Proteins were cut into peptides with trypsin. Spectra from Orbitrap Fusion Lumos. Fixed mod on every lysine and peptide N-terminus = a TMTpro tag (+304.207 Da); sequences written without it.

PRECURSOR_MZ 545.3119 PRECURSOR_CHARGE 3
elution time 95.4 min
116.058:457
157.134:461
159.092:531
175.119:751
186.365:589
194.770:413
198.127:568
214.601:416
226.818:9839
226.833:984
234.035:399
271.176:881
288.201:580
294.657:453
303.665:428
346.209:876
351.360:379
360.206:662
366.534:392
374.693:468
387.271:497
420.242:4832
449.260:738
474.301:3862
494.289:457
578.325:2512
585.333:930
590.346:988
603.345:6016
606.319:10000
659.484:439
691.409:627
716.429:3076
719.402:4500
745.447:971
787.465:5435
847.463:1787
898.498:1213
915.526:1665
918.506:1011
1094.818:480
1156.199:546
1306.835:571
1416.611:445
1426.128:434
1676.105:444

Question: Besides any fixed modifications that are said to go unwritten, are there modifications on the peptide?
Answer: Negative.

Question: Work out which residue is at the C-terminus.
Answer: R, that is, arginine.

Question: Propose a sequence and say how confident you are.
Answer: DWLQAIESVIR - 0.99

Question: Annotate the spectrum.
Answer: {"175.119": "y1", "288.201": "y2", "387.271": "y3", "474.301": "y4", "603.345": "y5", "716.429": "y6", "787.465": "y7", "915.526": "y8", "420.242": "b1", "606.319": "b2", "719.402": "b3", "847.463": "b4", "918.506": "b5", "271.176": "y2-17", "585.333": "y5-18", "898.498": "y8-17", "449.260": "y8-18^2", "578.325": "a2", "691.409": "a3", "159.092": "imm. W"}

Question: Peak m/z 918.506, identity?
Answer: Ion: b5. m/z: 918.506. Corresponds to the first 5 residues (DWLQA), charge 1+.